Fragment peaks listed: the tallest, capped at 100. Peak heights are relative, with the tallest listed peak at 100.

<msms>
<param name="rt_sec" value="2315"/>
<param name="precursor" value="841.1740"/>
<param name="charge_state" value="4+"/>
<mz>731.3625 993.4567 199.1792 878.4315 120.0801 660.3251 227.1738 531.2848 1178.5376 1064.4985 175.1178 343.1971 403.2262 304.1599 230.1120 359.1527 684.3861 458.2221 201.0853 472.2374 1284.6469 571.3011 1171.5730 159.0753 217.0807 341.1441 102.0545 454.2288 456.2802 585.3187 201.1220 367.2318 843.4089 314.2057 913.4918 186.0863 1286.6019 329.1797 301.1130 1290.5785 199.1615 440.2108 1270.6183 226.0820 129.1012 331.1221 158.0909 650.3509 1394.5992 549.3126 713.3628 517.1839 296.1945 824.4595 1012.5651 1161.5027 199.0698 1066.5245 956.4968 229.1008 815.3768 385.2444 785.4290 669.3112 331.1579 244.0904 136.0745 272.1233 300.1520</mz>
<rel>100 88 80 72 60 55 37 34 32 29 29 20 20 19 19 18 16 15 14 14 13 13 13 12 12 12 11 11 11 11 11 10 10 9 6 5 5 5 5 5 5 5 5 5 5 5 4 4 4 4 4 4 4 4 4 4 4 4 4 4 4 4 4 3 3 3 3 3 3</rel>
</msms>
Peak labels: {"y1 +R": 175.1178, "y2 +E": 304.1599, "y3 +V": 403.2262, "y4 +Q": 531.2848, "y5 +E": 660.3251, "y6 +A": 731.3625, "y7 +F": 878.4315, "y8 +D": 993.4567, "y9 +A": 1064.4985, "y10 +N": 1178.5376, "y12 +SE": 1394.5992, "b2 +II": 227.1738, "b3 +S": 314.2057, "b4 +A": 385.2444, "b5 +A": 456.2802, "b6 +E": 585.3187, "b7 +V": 684.3861, "b8 +T": 785.4290, "b10 +GA": 913.4918, "b11 +V": 1012.5651, "y1-NH3": 158.0909, "y10-NH3": 1161.5027, "b3-H2O": 296.1945, "b4-H2O": 367.2318, "a2": 199.1792, "SA internal": 159.0753, "NA internal": 186.0863, "SE-H2O internal": 199.0698, "AE internal": 201.0853, "IS internal": 201.1220, "SE internal": 217.0807, "EN-H2O internal": 226.0820, "SAA internal": 230.1120, "EN internal": 244.0904, "AAE internal": 272.1233, "AEV internal": 300.1520, "NAD internal": 301.1130, "VTGA internal": 329.1797, "SEN internal": 331.1221, "ISAA internal": 343.1971, "SAAE internal": 359.1527, "imm. E": 102.0545, "imm. F": 120.0801, "imm. Y": 136.0745}
Proposed sequence: IISAAEVTGAVAIHPGYGFLSENADFAEQVER
Conf.: 0.99
PTMs: none
Chemical formula: C150H229N39O49
Monoisotopic mass: 3360.6626 Da
Explained intensity: 84%
Protein: Biotin carboxylase (VC_0295, Q9KV62)
Location: 66-97
Residues the ladder does not order: G9-A10, A12-L20, S21-E22

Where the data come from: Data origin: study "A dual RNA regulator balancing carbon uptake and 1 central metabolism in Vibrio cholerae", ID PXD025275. The sample is from Vibrio cholerae O1 biovar El Tor str. N16961. Co-immunoprecipitation proteomics to identify proteins binding the small protein VcdP in Vibrio cholerae. Wild-type cells carrying an empty vector control or a SPA-tagged VcdP over-expression plasmid were pulled down with anti-FLAG antibody, in three replicates each. Conditions of this sample: material: cell lysate immunoprecipitate; genotype: wild type with empty vector control; treatment: anti-FLAG pull-down; medium: LB; time: mid-log phase. Proteolysis was carried out with trypsin. Fragmentation was carried out by HCD, with Q Exactive Plus as the instrument.